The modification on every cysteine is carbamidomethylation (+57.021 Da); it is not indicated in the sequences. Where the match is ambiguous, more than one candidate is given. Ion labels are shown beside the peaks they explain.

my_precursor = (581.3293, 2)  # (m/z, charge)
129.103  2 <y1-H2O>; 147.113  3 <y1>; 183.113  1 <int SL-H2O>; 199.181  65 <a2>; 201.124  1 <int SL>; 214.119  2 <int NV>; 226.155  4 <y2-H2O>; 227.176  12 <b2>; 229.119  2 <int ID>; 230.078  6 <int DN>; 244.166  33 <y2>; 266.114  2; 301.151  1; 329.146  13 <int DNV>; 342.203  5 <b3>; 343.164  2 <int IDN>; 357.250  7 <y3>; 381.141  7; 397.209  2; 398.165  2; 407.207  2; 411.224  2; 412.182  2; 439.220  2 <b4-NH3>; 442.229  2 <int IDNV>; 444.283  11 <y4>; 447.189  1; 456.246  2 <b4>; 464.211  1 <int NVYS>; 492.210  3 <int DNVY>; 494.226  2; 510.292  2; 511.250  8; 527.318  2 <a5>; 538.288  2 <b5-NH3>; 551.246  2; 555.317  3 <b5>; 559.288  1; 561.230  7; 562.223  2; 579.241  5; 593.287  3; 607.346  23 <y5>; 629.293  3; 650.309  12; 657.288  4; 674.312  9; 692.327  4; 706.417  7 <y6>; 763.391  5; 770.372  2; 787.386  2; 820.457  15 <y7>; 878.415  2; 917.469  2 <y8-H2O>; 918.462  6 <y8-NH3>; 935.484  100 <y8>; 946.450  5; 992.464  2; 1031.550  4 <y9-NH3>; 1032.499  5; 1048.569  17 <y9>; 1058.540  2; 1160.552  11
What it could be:
1) LIDNVYSLPK, 99%
PTMs: none; Chemical formula: C54H88N12O16; Theoretical neutral mass: 1160.6441 Da; Precursor mass error: -0.1 ppm; Explained intensity: 75%; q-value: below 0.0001; Protein match: glutathione transferase (LOC113497263, A0A7E5VWQ0); Observed mass: 1160.644 Da; Order not shown by the fragments: none

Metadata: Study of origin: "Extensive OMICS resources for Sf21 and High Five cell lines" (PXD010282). The study's record names Spodoptera frugiperda and Trichoplusia ni. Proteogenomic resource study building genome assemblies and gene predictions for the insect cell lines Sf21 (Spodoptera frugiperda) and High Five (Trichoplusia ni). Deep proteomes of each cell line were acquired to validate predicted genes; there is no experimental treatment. The sample: strain: High Five; material: cells; extract: tryptic peptides, high pH reversed-phase prefractionated; method: MaxQuant Andromeda peak list, HCD FTMS. Protease used: trypsin. Charge deconvolution was applied to those fragments whose charge was readable.